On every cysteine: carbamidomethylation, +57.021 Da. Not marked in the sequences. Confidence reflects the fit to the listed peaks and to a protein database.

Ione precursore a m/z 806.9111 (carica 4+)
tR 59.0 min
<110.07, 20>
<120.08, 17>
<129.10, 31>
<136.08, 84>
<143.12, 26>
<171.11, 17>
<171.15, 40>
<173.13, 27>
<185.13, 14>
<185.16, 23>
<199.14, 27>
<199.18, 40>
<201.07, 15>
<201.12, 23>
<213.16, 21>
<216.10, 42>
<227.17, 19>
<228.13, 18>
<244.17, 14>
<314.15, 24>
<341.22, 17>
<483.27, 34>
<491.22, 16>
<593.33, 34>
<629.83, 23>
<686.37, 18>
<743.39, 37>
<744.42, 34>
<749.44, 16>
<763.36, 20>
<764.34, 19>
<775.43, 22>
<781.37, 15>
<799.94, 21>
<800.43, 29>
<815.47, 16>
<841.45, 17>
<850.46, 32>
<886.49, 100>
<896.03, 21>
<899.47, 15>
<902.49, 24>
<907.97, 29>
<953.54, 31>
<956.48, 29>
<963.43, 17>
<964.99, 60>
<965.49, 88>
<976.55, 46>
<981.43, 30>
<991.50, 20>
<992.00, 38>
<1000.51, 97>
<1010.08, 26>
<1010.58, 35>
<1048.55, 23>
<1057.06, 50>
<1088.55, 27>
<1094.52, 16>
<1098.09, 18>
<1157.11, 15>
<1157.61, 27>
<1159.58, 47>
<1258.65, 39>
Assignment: TNTSTYLMSLLANDTLNIVASDHRPFTTK
Certainty: 0.99
Mods: none; Chemical formula: C140H226N38O47S; Bond coverage: 16 of 28
Peak assignments: immonium H (110.07), immonium F (120.08), y1-H2O (129.10), immonium Y (136.08), internal-VA-CO (143.12), internal-VA (171.11), internal-SL-CO (173.13), internal-LA (185.13), internal-IV-CO (185.16), internal-LL-CO (199.18), internal-SL (201.12), internal-IV (213.16), b2 (216.10), internal-LL (227.17), internal-LN (228.13), internal-LNI (341.22), y5 (593.33), y11^2+ (629.83), y12^2+ (686.37), y13^2+ (743.39), b7-H2O (763.36), b7-NH3 (764.34), b7 (781.37), y14^2+ (799.94), y14^2+ 13C (800.43), y15-H2O^2+ (841.45), y15^2+ (850.46), y7 (886.49), y16-NH3^2+ (899.47), y16^2+ (907.97), y17-NH3^2+ (956.48), y17^2+ (964.99), y17^2+ 13C (965.49), b9-H2O (981.43), y18-H2O^2+ (991.50), y18-NH3^2+ (992.00), y18^2+ (1000.51), y19-NH3^2+ (1048.55), y19^2+ (1057.06), y9 (1088.55), b10-H2O (1094.52), y21^2+ (1157.11), y21^2+ 13C (1157.61), y10 (1159.58), y11 (1258.65)

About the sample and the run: Taxon: Homo sapiens. Fragmented using HCD.